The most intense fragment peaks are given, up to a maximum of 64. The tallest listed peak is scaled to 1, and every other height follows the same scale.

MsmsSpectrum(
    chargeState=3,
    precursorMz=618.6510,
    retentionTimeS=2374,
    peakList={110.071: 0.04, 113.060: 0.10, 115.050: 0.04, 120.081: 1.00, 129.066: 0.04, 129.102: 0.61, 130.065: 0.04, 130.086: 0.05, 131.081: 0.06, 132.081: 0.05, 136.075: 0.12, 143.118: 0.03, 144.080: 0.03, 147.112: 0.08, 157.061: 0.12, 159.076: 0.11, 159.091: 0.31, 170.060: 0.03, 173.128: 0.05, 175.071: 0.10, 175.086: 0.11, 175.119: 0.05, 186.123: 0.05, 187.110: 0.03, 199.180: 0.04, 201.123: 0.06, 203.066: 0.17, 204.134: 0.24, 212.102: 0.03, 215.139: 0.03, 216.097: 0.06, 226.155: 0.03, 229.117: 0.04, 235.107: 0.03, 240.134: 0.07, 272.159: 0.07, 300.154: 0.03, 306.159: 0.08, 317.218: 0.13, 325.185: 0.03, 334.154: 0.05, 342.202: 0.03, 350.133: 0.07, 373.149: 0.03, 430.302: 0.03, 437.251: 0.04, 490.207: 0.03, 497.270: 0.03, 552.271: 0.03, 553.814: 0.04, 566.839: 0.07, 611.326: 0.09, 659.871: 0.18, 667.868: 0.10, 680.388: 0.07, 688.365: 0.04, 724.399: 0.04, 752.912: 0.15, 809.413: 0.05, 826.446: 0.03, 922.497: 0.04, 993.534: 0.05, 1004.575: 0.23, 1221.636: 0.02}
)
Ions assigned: immonium F (120.08) | y1-18 (129.10) | y1-17 (130.09) | immonium Y (136.08) | y1 (147.11) | immonium W (159.09) | int LS-28 (173.13) | a2 (175.07) | y2-18 (186.12) | y2-17 (187.11) | int LS (201.12) | b2 (203.07) | y2 (204.13) | int PN (212.10) | int KP (226.16) | int FW-28 (306.16) | y3 (317.22) | int PNL (325.19) | int FW (334.15) | b3 (350.13) | int WGE (373.15) | y4 (430.30) | y10^2 (566.84) | y12^2 (659.87) | int PNLSYI (688.37) | y13^2 (752.91) | y14^2 (826.45) | y9 (1004.58)
Proposed peptides:
1. SDFWGEKPNLSYIIGK (99%)
PTMs: none; Chemical formula: C87H128N20O25; Calculated mass: 1852.9359 Da; Mass error: -2.6 ppm; Matched intensity: 68%; Bonds covered: 9 of 15; Taxon: Homo sapiens; Measured neutral mass: 1852.931 Da; Residues whose order the peaks leave open: S1-D2, G5-E6, P8-Y12

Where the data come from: organism=Homo sapiens. Sample conditions: material: urine; clinical group: healthy; extract: protein fraction (ultrafiltration retentate, digested); fraction: fraction 6; method: LC-MS/MS, Q Exactive. Fragmentation: HCD.